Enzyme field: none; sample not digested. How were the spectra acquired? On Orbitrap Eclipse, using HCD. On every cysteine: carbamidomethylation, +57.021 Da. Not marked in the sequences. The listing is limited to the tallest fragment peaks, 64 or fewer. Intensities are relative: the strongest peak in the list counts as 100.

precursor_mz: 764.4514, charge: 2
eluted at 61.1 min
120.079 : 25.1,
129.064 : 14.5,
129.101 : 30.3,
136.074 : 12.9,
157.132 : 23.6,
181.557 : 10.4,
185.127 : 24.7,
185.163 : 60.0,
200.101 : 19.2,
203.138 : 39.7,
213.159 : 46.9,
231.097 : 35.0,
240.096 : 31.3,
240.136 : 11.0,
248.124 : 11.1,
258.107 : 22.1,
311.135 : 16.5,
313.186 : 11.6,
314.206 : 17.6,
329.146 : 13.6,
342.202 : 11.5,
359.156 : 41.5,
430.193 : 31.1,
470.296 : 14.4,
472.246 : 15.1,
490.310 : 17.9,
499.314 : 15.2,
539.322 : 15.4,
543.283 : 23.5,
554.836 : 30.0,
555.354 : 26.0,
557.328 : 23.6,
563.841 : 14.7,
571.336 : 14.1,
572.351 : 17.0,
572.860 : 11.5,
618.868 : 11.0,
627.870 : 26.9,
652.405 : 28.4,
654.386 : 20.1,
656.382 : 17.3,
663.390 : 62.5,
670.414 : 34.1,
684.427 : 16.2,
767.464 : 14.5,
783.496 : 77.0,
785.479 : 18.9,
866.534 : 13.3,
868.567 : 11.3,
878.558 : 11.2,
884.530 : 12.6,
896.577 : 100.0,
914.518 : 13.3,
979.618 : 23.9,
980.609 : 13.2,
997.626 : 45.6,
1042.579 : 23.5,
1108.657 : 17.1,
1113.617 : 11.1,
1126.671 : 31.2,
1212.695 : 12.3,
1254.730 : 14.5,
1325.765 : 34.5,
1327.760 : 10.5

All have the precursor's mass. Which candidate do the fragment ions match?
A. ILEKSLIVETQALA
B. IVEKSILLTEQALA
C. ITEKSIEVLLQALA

B (IVEKSILLTEQALA). Matching b and y ions: 10 for A, 16 for B and 7 for C.

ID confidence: secure
Ions assigned: 896.58 is b8, 783.50 is b7, 663.39 is b12++, 185.16 is a2, 213.16 is b2, 997.63 is b9, 359.16 is int TEQ, 203.14 is y2, 231.10 is int TE, 1325.77 is b12, 670.41 is b6, 240.10 is int EQ-H2O, 1126.67 is b10, 430.19 is int TEQA, 554.84 is b10-H2O++, 652.41 is b6-H2O, 627.87 is b11++, 185.13 is y2-H2O, 979.62 is b9-H2O, 557.33 is b5, 258.11 is int EQ, 654.39 is b12-H2O++, 200.10 is int QA, 490.31 is b9-H2O++, 314.21 is a3, 1108.66 is b10-H2O, 311.14 is int EQA-H2O, 539.32 is b5-H2O, 499.31 is b9++, 563.84 is b10++, 1254.73 is b11, 470.30 is b4, 329.15 is int EQA, 980.61 is b9-NH3, 313.19 is int QAL, 342.20 is b3, 878.56 is b8-H2O, 618.87 is b11-H2O++